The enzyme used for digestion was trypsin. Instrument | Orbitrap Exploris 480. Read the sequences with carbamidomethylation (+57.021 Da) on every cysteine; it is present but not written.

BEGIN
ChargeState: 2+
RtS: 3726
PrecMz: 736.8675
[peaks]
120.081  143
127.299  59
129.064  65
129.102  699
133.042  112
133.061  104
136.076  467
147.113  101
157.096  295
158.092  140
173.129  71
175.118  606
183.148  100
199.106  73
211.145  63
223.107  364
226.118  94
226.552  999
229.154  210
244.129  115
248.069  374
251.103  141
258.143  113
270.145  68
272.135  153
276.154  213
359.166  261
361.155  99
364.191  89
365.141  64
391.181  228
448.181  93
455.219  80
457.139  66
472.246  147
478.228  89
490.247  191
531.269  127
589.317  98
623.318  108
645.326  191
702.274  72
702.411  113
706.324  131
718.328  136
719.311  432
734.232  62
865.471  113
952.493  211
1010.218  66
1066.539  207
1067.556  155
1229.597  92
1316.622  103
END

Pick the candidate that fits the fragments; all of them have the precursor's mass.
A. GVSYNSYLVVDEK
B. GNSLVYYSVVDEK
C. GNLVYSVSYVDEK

Answer A: GVSYNSYLVVDEK. b and y ions that find a matching peak: 13 for A, 5 for B and 4 for C.

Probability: 99%
Matched peaks: 147.11 -> y1; 276.15 -> y2; 391.18 -> y3; 490.25 -> y4; 589.32 -> y5; 702.41 -> y6; 865.47 -> y7; 952.49 -> y8; 1066.54 -> y9; 1229.60 -> y10; 1316.62 -> y11; 157.10 -> b2; 244.13 -> b3; 258.14 -> y2-H2O; 472.25 -> y4-H2O; 226.12 -> b3-H2O; 129.10 -> a2; 365.14 -> int SYN; 478.23 -> int NSYL; 136.08 -> Imm-Y